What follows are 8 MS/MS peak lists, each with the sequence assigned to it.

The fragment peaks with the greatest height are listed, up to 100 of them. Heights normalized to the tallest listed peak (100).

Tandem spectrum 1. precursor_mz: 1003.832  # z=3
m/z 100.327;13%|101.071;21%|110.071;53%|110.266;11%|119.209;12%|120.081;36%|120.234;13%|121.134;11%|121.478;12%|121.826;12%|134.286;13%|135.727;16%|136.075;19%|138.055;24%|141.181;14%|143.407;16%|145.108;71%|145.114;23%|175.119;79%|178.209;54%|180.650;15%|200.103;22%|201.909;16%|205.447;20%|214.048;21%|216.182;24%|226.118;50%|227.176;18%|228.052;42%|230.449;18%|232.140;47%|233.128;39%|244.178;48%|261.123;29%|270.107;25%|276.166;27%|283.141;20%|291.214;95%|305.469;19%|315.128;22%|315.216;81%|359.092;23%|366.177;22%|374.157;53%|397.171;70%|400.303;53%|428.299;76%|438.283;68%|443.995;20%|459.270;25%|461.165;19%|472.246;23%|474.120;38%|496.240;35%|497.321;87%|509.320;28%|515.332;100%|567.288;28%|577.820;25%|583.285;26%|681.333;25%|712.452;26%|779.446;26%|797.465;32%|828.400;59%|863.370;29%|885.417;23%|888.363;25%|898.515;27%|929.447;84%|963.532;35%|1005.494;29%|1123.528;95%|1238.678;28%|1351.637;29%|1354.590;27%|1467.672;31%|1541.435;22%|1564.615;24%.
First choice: (itraq4)-VALSPQGTAQGELFLDDGHTFNYQTR - near certain
Theoretical neutral mass: 3008.4750 Da; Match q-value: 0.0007; Protein match: Neutral alpha-glucosidase AB (Ganab, Q8BHN3); Observed mass: 3008.474 Da; Cleavage: one end was not made by the enzyme
Identified fragments:
y1: 175.12
y2: 276.17
y4: 567.29
y5: 681.33
y6: 828.40
y7: 929.45
y9: 1123.53
b1: 244.18
b2: 315.22
b3: 428.30
b4: 515.33
b7: 797.47
b8: 898.52
b4-18: 497.32
b7-18: 779.45
a1: 216.18
a3: 400.30
PQG internal: 283.14
QGE internal: 315.13
PQGTAQ internal: 583.29
Imm-Q: 101.07
Imm-H: 110.07
Imm-F: 120.08
Imm-Y: 136.08
whole tag: 145.11

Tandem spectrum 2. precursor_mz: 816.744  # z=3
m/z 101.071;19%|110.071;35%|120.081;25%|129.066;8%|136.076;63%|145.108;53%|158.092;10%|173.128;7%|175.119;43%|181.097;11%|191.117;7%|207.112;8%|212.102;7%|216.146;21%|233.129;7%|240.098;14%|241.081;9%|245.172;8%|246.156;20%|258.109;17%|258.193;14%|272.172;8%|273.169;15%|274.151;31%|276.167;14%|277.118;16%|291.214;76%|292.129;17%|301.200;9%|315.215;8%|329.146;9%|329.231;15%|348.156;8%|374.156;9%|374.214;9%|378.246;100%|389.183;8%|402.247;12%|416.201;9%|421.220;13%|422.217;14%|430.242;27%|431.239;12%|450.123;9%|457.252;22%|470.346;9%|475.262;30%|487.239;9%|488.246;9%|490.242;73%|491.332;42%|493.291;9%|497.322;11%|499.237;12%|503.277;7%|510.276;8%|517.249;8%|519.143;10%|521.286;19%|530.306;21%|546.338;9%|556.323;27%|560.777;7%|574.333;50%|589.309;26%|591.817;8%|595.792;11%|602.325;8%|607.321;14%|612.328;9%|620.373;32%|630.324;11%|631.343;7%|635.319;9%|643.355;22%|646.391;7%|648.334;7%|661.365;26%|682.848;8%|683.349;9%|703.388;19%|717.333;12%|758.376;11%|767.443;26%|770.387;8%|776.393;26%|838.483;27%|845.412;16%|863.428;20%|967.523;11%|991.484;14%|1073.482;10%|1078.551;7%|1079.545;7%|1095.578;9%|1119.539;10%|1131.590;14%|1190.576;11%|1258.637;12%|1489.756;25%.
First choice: (itraq4)-QTTVSN(deam)SQQAYQEAFEISK(itraq4) - near certain
Theoretical neutral mass: 2447.2060 Da; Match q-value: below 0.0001; Protein match: 14-3-3 protein beta/alpha (Ywhab, Q9CQV8); Observed mass: 2447.210 Da
Identified fragments:
y1: 291.21
y2: 378.25
y3: 491.33
y4: 620.37
y5: 767.44
y6: 838.48
y7: 967.52
y8: 1095.58
y9: 1258.64
b1: 273.17
b2: 374.21
b3: 475.26
b4: 574.33
b5: 661.37
b6: 776.39
b7: 863.43
b8: 991.48
b9: 1119.54
b10: 1190.58
y8-17: 1078.55
b3-18: 457.25
b4-18: 556.32
b5-18: 643.36
b6-18: 758.38
b7-18: 845.41
a1: 245.17
a4: 546.34
QE-18 internal: 240.10
QE internal: 258.11
FE internal: 277.12
YQ internal: 292.13
QEA internal: 329.15
EAF internal: 348.16
Imm-Q: 101.07
Imm-F: 120.08
Imm-Y: 136.08
whole tag: 145.11
y8-17 iso1: 1079.55

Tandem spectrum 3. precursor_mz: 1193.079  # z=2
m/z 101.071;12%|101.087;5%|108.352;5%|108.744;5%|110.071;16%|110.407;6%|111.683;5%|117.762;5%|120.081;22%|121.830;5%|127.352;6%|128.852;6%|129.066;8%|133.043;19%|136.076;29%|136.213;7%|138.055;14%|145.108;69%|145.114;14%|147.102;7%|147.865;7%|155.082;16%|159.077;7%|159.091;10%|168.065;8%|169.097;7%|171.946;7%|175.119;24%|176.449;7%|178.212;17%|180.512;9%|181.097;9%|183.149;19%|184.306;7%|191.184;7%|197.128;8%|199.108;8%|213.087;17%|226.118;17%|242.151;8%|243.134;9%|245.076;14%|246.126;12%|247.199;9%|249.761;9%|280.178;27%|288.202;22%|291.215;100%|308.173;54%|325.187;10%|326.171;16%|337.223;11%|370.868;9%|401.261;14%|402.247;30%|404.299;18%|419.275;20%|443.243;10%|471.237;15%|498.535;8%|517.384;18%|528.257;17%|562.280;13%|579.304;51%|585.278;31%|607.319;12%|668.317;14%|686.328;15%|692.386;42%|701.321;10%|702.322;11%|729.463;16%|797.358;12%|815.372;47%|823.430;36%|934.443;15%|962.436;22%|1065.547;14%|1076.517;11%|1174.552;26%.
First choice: (itraq4)-YYGGTEFIDELEMLC(cam)QK(itraq4) selected as M+1 - near certain
Theoretical neutral mass: 2383.1320 Da; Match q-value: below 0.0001; Protein match: Serine hydroxymethyltransferase, cytosolic (Shmt1, P50431); Observed mass: 2384.143 Da (M+1 peak)
Identified fragments:
y1: 291.22
y2: 419.28
y3: 579.30
y4: 692.39
y5: 823.43
y7: 1065.55
b1: 308.17
b2: 471.24
b3: 528.26
b4: 585.28
b5: 686.33
b6: 815.37
b7: 962.44
y2-18: 401.26
y2-17: 402.25
y3-17: 562.28
b5-18: 668.32
b6-18: 797.36
a1: 280.18
a2: 443.24
a7: 934.44
GT internal: 159.08
EL internal: 243.13
DE internal: 245.08
Imm-Q: 101.07
Imm-F: 120.08
Imm-C(cam): 133.04
Imm-Y: 136.08
whole tag: 145.11

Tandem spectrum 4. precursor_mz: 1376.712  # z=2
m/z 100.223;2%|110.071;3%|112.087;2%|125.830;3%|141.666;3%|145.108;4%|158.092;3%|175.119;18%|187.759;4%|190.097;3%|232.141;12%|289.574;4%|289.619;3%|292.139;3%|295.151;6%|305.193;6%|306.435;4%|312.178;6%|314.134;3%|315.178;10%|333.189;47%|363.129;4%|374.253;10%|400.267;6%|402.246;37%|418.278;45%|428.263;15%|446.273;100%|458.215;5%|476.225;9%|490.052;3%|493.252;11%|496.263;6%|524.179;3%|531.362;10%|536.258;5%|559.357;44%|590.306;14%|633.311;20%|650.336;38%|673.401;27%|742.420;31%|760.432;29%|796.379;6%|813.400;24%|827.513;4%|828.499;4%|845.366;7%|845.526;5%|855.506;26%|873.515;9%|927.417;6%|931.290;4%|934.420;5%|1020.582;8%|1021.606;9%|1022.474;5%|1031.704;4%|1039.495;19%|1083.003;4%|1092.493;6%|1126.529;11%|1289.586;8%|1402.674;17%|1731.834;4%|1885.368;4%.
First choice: (itraq4)-STLINSLFLTDLYSPEYPGPSHR selected as M+1 - near certain
Theoretical neutral mass: 2750.4037 Da; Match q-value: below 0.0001; Protein match: Septin-7 (Septin7, O55131); Observed mass: 2751.409 Da (M+1 peak)
Identified fragments:
y1: 175.12
y2: 312.18
y4: 496.26
y6: 650.34
y7: 813.40
y9: 1039.50
y10: 1126.53
y11: 1289.59
y12: 1402.67
y15: 1731.83
b1: 232.14
b2: 333.19
b3: 446.27
b4: 559.36
b5: 673.40
b6: 760.43
b7: 873.52
b8: 1020.58
y1-17: 158.09
y2-17: 295.15
y5-17: 536.26
y6-17: 633.31
y7-17: 796.38
y9-17: 1022.47
b2-18: 315.18
b3-18: 428.26
b6-18: 742.42
b7-18: 855.51
a2: 305.19
a3: 418.28
a4: 531.36
a7: 845.53
SPE internal: 314.13
PGPSH internal: 476.23
Imm-H: 110.07
Imm-R-17: 112.09
whole tag: 145.11

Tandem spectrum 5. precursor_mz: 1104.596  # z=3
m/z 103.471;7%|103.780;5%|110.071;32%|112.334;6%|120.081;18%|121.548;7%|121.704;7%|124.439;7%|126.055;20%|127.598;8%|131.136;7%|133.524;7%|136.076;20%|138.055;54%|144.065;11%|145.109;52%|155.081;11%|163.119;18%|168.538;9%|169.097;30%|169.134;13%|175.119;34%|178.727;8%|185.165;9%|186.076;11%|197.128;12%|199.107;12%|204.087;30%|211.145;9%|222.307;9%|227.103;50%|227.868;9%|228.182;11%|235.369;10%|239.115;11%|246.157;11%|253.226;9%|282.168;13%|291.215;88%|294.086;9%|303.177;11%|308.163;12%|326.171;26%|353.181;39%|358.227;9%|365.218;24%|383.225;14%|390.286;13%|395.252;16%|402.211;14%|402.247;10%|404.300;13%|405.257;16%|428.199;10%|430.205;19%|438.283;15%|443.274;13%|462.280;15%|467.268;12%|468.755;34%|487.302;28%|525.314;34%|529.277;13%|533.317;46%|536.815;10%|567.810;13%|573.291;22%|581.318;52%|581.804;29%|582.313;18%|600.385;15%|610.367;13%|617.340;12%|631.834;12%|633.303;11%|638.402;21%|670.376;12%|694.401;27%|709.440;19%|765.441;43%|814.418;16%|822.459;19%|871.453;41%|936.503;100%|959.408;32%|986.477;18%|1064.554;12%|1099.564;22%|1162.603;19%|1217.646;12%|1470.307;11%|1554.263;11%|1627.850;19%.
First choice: (itraq4)-HIADLAGNPEVILPVPAFNVIN(deam)GGSHAGNK(itraq4) selected as M+1 - very likely
Theoretical neutral mass: 3309.7713 Da; Observed mass: 3310.766 Da (M+1 peak)
Identified fragments:
y1: 291.22
y2: 405.26
y3: 462.28
y4: 533.32
y5: 670.38
y8: 871.45
y9: 986.48
y10: 1099.56
y15: 1627.85
b1: 282.17
b2: 395.25
b4: 581.32
b5: 694.40
b6: 765.44
b6^2+: 383.23
b7: 822.46
b8: 936.50
b8^2+: 468.76
b10: 1162.60
b10^2+: 581.80
b10-17^2+: 573.29
PA internal: 169.10
PV-28 internal: 169.13
PV internal: 197.13
PE-28 internal: 199.11
LP internal: 211.15
PE internal: 227.10
PEV-18 internal: 308.16
PEV internal: 326.17
PVPA internal: 365.22
PAFNV internal: 529.28
Imm-H: 110.07
Imm-F: 120.08
whole tag: 145.11

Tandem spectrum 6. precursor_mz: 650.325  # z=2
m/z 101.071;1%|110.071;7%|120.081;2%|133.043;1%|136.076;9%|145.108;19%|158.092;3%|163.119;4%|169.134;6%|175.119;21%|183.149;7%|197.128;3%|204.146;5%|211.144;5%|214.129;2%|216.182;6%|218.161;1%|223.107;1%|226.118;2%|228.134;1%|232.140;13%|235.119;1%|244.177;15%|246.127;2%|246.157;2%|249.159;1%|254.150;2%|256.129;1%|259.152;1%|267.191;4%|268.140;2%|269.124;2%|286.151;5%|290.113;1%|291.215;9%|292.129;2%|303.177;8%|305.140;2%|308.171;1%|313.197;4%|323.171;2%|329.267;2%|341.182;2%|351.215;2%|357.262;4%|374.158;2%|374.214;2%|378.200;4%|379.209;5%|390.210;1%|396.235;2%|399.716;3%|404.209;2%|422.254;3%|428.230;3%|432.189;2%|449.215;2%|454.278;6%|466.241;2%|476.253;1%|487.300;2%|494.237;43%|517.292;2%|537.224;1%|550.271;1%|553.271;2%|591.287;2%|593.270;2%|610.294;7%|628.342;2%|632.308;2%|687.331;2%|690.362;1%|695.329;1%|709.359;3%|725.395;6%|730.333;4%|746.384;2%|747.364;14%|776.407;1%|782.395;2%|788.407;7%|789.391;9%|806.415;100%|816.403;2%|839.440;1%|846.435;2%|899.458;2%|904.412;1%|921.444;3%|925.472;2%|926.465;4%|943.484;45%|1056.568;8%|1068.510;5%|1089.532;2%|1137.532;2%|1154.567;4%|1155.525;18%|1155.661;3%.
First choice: (itraq4)-SFDPVGSYQR - near certain
Theoretical neutral mass: 1298.6377 Da; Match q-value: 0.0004; Protein match: Proteasome subunit beta type-1 (Psmb1, O09061); Observed mass: 1298.635 Da; Cleavage: one end was not made by the enzyme
Identified fragments:
y1: 175.12
y2: 303.18
y3: 466.24
y4: 553.27
y5: 610.29
y6: 709.36
y7: 806.42
y8: 921.44
y9: 1068.51
b1: 232.14
b2: 379.21
b3: 494.24
b4: 591.29
b5: 690.36
y1-17: 158.09
y2-17: 286.15
y3-17: 449.22
y5-17: 593.27
y7-18: 788.41
y7-17: 789.39
y8-17: 904.41
b7-18: 816.40
a1: 204.15
a2: 351.22
PV-28 internal: 169.13
PV internal: 197.13
PVG internal: 254.15
YQ internal: 292.13
PVGS internal: 341.18
PVGSYQ internal: 632.31
Imm-Q: 101.07
Imm-F: 120.08
Imm-Y: 136.08
whole tag: 145.11

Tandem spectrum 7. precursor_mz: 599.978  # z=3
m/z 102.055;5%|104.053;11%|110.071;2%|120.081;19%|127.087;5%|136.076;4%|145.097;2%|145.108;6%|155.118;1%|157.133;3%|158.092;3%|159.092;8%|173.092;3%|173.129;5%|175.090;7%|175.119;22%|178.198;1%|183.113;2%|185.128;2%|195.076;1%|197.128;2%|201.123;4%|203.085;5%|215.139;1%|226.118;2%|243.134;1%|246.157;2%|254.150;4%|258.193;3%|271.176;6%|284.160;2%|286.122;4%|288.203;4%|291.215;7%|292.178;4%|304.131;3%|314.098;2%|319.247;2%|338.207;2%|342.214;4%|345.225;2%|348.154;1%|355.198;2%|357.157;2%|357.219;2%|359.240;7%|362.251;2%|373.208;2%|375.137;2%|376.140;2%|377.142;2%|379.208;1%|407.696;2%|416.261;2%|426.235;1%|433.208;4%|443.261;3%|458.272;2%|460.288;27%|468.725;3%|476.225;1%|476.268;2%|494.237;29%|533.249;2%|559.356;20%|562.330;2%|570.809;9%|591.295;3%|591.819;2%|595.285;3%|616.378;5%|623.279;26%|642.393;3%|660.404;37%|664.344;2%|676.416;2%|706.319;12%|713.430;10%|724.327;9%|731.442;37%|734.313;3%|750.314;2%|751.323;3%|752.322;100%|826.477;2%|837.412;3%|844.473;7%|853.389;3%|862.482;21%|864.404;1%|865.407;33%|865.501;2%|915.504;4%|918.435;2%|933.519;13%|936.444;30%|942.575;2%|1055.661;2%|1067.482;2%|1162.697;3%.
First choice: (itraq4)-FSN(deam)EEIAMATVTALR - near certain
Theoretical neutral mass: 1796.9100 Da; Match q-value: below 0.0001; Observed mass: 1796.912 Da
Identified fragments:
y1: 175.12
y2: 288.20
y3: 359.24
y4: 460.29
y5: 559.36
y6: 660.40
y7: 731.44
y8: 862.48
y9: 933.52
b1: 292.18
b2: 379.21
b3: 494.24
b4: 623.28
b5: 752.32
b6: 865.41
b7: 936.44
b8: 1067.48
y1-17: 158.09
y2-17: 271.18
y3-17: 342.21
y4-17: 443.26
y6-18: 642.39
y7-18: 713.43
y7-18^2+: 357.22
y8-18: 844.47
y9-18: 915.50
b3-18: 476.23
b5-18: 734.31
b7-18: 918.44
a4: 595.29
a5: 724.33
a6: 837.41
AT-28 internal: 145.10
IA-28 internal: 157.13
AT internal: 173.09
TV-28 internal: 173.13
AM-28 internal: 175.09
TV-18 internal: 183.11
IA internal: 185.13
TV internal: 201.12
AM internal: 203.09
EI-28 internal: 215.14
EI internal: 243.13
MAT-18 internal: 286.12
MAT internal: 304.13
ATVT internal: 373.21
Imm-E: 102.06
Imm-M: 104.05
Imm-F: 120.08
whole tag: 145.11

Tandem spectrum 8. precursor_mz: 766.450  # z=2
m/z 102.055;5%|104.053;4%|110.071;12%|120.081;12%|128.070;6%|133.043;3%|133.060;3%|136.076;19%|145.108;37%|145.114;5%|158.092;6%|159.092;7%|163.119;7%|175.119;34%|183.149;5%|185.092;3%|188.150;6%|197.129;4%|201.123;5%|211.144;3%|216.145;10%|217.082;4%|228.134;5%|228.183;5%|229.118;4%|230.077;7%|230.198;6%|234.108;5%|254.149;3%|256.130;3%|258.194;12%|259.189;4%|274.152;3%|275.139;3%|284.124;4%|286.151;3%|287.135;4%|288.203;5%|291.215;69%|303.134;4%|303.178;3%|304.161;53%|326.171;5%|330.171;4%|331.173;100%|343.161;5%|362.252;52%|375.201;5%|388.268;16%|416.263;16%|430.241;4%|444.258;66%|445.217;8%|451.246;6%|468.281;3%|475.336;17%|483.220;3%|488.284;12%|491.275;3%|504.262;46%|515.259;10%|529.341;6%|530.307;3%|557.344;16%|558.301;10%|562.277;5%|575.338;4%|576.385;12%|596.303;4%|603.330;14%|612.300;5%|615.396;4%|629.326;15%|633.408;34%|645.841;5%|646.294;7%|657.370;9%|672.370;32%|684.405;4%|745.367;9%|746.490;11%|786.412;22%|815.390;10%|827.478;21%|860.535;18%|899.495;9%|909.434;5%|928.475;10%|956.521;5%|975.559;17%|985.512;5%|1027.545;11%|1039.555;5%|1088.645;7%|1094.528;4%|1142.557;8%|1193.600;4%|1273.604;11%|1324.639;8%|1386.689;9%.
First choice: (itraq4)-ADLIN(deam)NLGTIAK(itraq4) - near certain
Theoretical neutral mass: 1530.8861 Da; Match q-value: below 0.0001; Observed mass: 1530.885 Da
Identified fragments:
y1: 291.22
y2: 362.25
y3: 475.34
y4: 576.39
y5: 633.41
y6: 746.49
y7: 860.54
y8: 975.56
y8^2+: 488.28
y9: 1088.65
b1: 216.15
b2: 331.17
b3: 444.26
b4: 557.34
b5: 672.37
b6: 786.41
b7: 899.50
b8: 956.52
y5-18: 615.40
b9-18: 1039.56
a1: 188.15
a2: 303.18
a3: 416.26
DL-28 internal: 201.12
NL internal: 228.13
DL internal: 229.12
N(deam)N internal: 230.08
IN(deam)N internal: 343.16
whole tag: 145.11

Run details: Species: Mus musculus. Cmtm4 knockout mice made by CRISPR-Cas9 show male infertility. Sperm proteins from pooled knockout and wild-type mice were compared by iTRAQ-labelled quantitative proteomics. Conditions of this sample: material: sperm; itraq mix: Cmtm4 knockout and wild type. Enzymatic digestion was performed using trypsin. MS instrument: Q Exactive.